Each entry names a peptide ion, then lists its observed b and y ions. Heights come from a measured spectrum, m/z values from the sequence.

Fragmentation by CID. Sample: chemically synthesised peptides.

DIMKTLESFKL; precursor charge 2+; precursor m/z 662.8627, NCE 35
229.118;14 = b2+, 260.197;30 = y2+, 312.174;1 = y5++, 360.159;8 = b3+, 368.716;1 = y6++,
407.265;9 = y3+, 419.239;8 = y7++, 459.734;5 = b8++, 483.287;23 = y8++, 488.254;8 = b4+,
494.297;37 = y4+, 533.268;4 = b9++, 548.807;81 = y9++, 589.301;18 = b5+, 597.315;28 = b10++,
605.349;58 = y10++, 623.340;25 = y5+, 702.385;14 = b6+, 736.424;23 = y6+, 831.428;38 = b7+,
837.472;100 = y7+, 918.460;19 = b8+, 965.567;64 = y8+, 1065.529;54 = b9+, 1096.607;31 = y9+,
1193.623;7 = b10+

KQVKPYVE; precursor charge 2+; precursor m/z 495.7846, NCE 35
148.060;6 = y1+, 247.129;17 = y2+, 257.161;9 = b2+, 291.192;2 = b5++, 318.174;9 = y5++,
356.229;46 = b3+, 367.708;3 = y6++, 372.724;11 = b6++, 410.192;9 = y3+, 422.258;100 = b7++,
431.737;13 = y7++, 484.324;95 = b4+, 507.245;34 = y4+, 581.377;6 = b5+, 635.340;38 = y5+,
734.408;60 = y6+, 744.440;29 = b6+, 843.509;28 = b7+, 862.467;88 = y7+

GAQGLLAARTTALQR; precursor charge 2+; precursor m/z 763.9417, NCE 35
257.124;4 = b3+, 303.178;8 = y2+, 314.146;12 = b4+, 416.262;12 = y3+, 427.230;16 = b5+,
458.770;4 = y8++, 470.272;6 = b10++, 487.299;20 = y4+, 494.288;10 = y9++, 520.796;2 = b11++,
540.314;10 = b6+, 550.830;12 = y10++, 556.315;4 = b12++, 588.346;26 = y5+, 607.372;8 = y11++,
611.351;10 = b7+, 612.857;4 = b13++, 635.883;18 = y12++, 676.886;4 = b14++, 682.388;18 = b8+,
689.394;68 = y6+, 699.912;18 = y13++, 735.431;6 = y14++, 838.489;38 = b9+, 845.495;2 = y7+,
916.532;6 = y8+, 939.537;12 = b10+, 987.569;10 = y9+, 1040.585;46 = b11+, 1100.653;4 = y10+,
1111.622;36 = b12+, 1224.706;54 = b13+, 1352.765;100 = b14+

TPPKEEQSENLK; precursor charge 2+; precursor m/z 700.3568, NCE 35
260.197;2 = y2+, 296.160;1 = b3+, 374.240;6 = y3+, 424.255;3 = b4+, 503.282;2 = y4+,
553.298;8 = b5+, 570.762;3 = b10++, 590.314;8 = y5+, 601.307;100 = y10++, 627.304;6 = b11++,
649.833;75 = y11++, 682.341;18 = b6+, 718.373;5 = y6+, 810.399;4 = b7+, 847.416;12 = y7+,
897.431;2 = b8+, 976.458;23 = y8+, 1026.474;6 = b9+, 1104.553;14 = y9+, 1140.517;4 = b10+,
1201.606;57 = y10+, 1253.601;7 = b11+

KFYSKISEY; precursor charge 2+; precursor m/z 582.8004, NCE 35
182.081;10 = y1+, 276.171;11 = b2+, 311.124;6 = y2+, 384.226;1 = b6++, 398.156;6 = y3+,
439.234;10 = b3+, 492.263;47 = b8++, 511.240;4 = y4+, 526.266;8 = b4+, 639.335;15 = y5+,
654.361;10 = b5+, 726.367;29 = y6+, 767.445;20 = b6+, 854.477;15 = b7+, 889.430;73 = y7+,
983.520;15 = b8+, 1036.499;100 = y8+

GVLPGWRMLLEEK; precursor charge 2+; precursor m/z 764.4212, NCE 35
270.181;2 = b3+, 276.155;7 = y2+, 405.198;3 = y3+, 449.242;2 = b8++, 459.758;3 = y7++,
505.784;3 = b9++, 518.282;7 = y4+, 552.797;2 = y8++, 562.326;2 = b10++, 581.308;2 = y9++,
610.335;5 = b6+, 626.847;2 = b11++, 629.834;100 = y10++, 631.366;3 = y5+, 686.376;37 = y11++,
691.368;5 = b12++, 735.911;25 = y12++, 897.476;2 = b8+, 918.508;4 = y7+, 1010.560;6 = b9+,
1104.587;2 = y8+, 1123.645;15 = b10+, 1161.609;5 = y9+, 1252.687;28 = b11+, 1258.661;31 = y10+,
1371.745;2 = y11+, 1381.730;15 = b12+

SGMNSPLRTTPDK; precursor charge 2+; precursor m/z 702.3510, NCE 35
262.140;5 = y2+, 276.101;2 = b3+, 359.193;40 = y3+, 390.144;2 = b4+, 460.240;8 = y4+,
464.267;3 = y8++, 477.176;5 = b5+, 507.783;4 = y9++, 523.258;2 = b10++, 561.288;7 = y5+,
564.804;14 = y10++, 571.785;3 = b11++, 574.229;2 = b6+, 629.298;2 = b12++, 630.324;13 = y11++,
658.835;13 = y12++, 687.313;7 = b7+, 717.389;8 = y6+, 830.473;3 = y7+, 843.414;15 = b8+,
927.526;40 = y8+, 944.462;9 = b9+, 1014.558;15 = y9+, 1045.510;100 = b10+, 1128.601;6 = y10+,
1257.589;29 = b12+, 1259.641;1 = y11+

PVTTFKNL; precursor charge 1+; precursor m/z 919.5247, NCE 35
298.176;5 = b3+, 374.240;13 = y3+, 399.224;11 = b4+, 521.308;16 = y4+, 546.292;45 = b5+,
622.356;16 = y5+, 674.387;100 = b6+, 723.404;37 = y6+, 788.430;74 = b7+, 822.472;4 = y7+

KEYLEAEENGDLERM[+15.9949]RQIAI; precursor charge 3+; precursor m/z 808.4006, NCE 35
258.145;2 = b2+, 421.208;4 = b3+, 452.263;4 = y7++, 516.785;2 = y8++, 534.292;2 = b4+,
573.327;11 = y9++, 659.351;2 = y11++, 663.335;5 = b5+, 716.372;7 = y12++, 734.372;4 = b6+,
780.894;22 = y13++, 845.415;12 = y14++, 863.415;2 = b7+, 880.933;23 = y15++, 903.519;1 = y7+,
945.455;24 = y16++, 990.460;2 = b16++, 992.457;4 = b8+, 1001.997;35 = y17++, 1083.528;91 = y18++,
1145.646;2 = y9+, 1146.550;2 = b19++, 1148.050;100 = y19++, 1278.548;6 = b11+

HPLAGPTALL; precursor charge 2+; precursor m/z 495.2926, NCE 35
245.186;6 = y2+, 373.203;23 = b8++, 419.240;2 = b4+, 429.745;100 = b9++, 571.345;2 = y6+,
674.362;2 = b7+, 745.399;37 = b8+, 858.483;15 = b9+

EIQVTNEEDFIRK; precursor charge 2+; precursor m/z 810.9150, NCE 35
303.214;9 = y2+, 371.193;10 = b3+, 416.298;5 = y3+, 468.743;3 = y7++, 470.261;5 = b4+,
525.764;3 = y8++, 563.366;61 = y4+, 571.309;4 = b5+, 576.288;17 = y9++, 625.822;24 = y10++,
678.393;24 = y5+, 685.352;2 = b6+, 689.852;31 = y11++, 737.862;9 = b12++, 746.394;22 = y12++,
814.394;1 = b7+, 936.479;18 = y7+, 943.437;1 = b8+, 1050.521;43 = y8+, 1058.464;8 = b9+,
1151.569;100 = y9+, 1205.532;1 = b10+, 1250.638;34 = y10+, 1318.616;2 = b11+, 1378.696;4 = y11+,
1474.717;3 = b12+